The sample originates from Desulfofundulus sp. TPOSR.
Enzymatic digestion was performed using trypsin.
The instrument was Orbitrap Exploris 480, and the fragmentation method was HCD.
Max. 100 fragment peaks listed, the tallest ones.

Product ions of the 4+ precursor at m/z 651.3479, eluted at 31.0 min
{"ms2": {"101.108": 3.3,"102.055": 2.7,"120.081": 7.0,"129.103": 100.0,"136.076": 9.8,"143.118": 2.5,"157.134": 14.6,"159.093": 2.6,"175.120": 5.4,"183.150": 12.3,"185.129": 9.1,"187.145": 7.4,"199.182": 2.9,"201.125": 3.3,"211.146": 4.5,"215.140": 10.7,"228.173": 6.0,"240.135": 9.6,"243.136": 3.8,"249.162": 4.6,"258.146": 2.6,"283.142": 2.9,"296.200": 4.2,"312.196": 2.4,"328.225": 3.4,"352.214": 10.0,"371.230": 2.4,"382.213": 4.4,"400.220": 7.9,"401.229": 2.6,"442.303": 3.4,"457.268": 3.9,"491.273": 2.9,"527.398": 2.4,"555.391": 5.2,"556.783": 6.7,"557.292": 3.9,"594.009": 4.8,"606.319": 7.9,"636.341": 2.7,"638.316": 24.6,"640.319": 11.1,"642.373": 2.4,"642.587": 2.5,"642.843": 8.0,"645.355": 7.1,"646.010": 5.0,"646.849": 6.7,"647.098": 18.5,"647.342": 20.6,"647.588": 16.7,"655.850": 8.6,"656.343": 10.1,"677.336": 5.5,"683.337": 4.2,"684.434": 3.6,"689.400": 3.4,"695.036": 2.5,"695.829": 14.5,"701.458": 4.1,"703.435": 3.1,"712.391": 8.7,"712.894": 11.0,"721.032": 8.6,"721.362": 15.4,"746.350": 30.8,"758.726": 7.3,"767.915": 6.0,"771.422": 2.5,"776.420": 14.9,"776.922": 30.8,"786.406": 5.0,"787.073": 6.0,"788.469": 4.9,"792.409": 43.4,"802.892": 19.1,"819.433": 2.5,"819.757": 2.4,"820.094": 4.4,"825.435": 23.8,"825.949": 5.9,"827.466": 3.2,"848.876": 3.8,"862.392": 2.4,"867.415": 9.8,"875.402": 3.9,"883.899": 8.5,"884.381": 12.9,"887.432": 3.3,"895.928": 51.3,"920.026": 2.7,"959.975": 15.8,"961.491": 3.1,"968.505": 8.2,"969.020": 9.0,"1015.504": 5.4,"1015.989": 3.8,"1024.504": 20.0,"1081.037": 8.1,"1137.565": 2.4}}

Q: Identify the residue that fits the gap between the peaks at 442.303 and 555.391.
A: Spacing 113.088 -> leucine or isoleucine (L/I), residue mass 113.084.

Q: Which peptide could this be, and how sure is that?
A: KVTLIEKGELTDYMYDRLTASR - 99%

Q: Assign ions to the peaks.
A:
175.120,y1
703.435,y6
352.214,y6^2+
556.783,y9^2+
638.316,y10^2+
695.829,y11^2+
746.350,y12^2+
802.892,y13^2+
867.415,y14^2+
895.928,y15^2+
959.975,y16^2+
640.319,y16^3+
1024.504,y17^2+
683.337,y17^3+
1081.037,y18^2+
721.032,y18^3+
1137.565,y19^2+
758.726,y19^3+
792.409,y20^3+
825.435,y21^3+
228.173,b2
442.303,b4
555.391,b5
684.434,b6
371.230,b10^3+
1015.504,y17-H2O^2+
1015.989,y17-NH3^2+
211.146,b2-NH3
312.196,b3-NH3
101.108,a1
527.398,a5
646.849,precursor-H2O^4+
647.098,precursor-NH3^4+
187.145,internal-TL-CO
201.125,internal-VT
215.140,internal-TL
240.135,internal-EK-H2O
243.136,internal-IE
258.146,internal-EK
328.225,internal-TLI
457.268,internal-TLIE
102.055,immonium E
136.076,immonium Y
721.362,y18^3+ M+1

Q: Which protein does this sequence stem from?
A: TldD/PmbA family protein (GFC01_07530, A0A6N7IRB3, Desulfofundulus thermobenzoicus), residues 302 to 323; the same sequence is also encoded elsewhere (other genes: 1).